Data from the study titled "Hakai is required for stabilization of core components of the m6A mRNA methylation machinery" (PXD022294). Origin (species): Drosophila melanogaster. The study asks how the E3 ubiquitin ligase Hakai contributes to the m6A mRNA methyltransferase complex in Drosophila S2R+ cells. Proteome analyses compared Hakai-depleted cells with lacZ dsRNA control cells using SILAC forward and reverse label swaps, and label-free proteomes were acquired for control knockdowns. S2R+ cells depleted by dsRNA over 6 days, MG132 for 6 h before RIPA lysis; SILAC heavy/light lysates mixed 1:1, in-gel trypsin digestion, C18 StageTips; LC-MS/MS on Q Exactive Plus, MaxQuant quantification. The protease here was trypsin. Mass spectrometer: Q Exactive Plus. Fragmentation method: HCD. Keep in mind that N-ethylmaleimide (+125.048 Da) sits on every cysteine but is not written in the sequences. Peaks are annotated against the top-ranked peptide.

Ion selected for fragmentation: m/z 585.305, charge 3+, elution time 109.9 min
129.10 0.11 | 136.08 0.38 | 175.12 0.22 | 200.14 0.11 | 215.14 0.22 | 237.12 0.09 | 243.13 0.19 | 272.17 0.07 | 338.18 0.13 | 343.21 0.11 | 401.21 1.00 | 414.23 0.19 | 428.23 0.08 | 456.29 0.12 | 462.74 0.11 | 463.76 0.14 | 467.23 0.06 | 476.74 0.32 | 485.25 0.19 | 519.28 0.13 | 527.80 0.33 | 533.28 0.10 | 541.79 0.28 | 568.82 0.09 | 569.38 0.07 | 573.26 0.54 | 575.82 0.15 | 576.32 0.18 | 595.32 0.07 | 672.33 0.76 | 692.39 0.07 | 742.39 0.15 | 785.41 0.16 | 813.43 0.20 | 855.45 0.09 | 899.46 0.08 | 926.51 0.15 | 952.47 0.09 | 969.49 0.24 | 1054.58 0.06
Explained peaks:
136.08: Imm-Y
175.12: y1
338.18: b5-NH3++
401.21: y3
428.23: b6++
476.74: b7-NH3++
485.25: b7++
533.28: b8-NH3++
541.79: b8++
573.26: y5
672.33: y6
692.39: b5
785.41: y7
855.45: b6
899.46: y8
952.47: b7-NH3
969.49: b7
Candidate peptides:
#1 KRFPYYNIVGDPER | very strong, 99%
Calculated monoisotopic mass: 1752.8948 Da | Cleavages seen: 7 of 13 | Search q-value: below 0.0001 | Order not fixed by the main ion series: K1-Y5, G10-D11, P12-E13